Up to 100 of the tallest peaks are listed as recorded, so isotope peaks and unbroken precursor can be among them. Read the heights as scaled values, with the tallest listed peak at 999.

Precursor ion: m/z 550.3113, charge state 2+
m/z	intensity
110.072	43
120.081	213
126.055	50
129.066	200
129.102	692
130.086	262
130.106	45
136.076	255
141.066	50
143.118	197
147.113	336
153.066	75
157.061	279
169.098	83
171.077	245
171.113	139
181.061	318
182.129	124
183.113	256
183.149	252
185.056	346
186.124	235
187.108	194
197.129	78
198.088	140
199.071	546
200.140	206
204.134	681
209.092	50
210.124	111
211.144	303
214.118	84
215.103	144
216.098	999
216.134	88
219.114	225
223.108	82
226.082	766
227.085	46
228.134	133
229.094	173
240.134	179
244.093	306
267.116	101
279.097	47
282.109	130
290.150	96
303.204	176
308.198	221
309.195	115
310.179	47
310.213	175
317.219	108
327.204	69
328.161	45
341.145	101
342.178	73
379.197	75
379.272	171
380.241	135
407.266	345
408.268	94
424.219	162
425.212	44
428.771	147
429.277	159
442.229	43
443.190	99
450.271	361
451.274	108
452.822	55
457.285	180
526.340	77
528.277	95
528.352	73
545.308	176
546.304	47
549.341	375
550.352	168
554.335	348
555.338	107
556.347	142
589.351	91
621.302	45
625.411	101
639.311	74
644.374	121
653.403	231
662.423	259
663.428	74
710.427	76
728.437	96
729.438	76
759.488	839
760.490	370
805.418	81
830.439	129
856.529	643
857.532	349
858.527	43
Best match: NEPPLVFVGK
P(correct): 0.99
Next best: none in contention
PTMs: none
Chemical formula: C52H82N12O14
Cleavages seen: 7 of 9
From protein: Cytosol aminopeptidase (LAP3, P28838)
Protein's organism: Homo sapiens
Precursor neutral mass: 1098.608 Da
Residues whose order the peaks leave open: N1-E2, L5-V6
Fragment annotation: y1 at 147.113 | y2 at 204.134 | y3 at 303.204 | y4 at 450.271 | y6 at 662.423 | y7²⁺ at 380.241 | y8 at 856.529 | y8²⁺ at 428.771 | b2 at 244.093 | b3 at 341.145 | y1-H2O at 129.102 | y1-NH3 at 130.086 | y2-H2O at 186.124 | y2-NH3 at 187.108 | b2-H2O at 226.082 | a2 at 216.098 | internal PPL at 308.198 | internal PLV at 310.213 | internal PPLV at 407.266 | internal PPLVF at 554.335 | internal PLVFV at 556.347 | internal PPLVFV at 653.403 | imm(F) at 120.081 | y1-H2O iso1 at 130.106 | b2-H2O iso1 at 227.085 | internal PPLV iso1 at 408.268 | y4 iso1 at 451.274 | internal PPLVF iso1 at 555.338 | y6 iso1 at 663.428 | y8 iso1 at 857.532

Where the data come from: The analysed material came from Homo sapiens. The fragments were produced by HCD.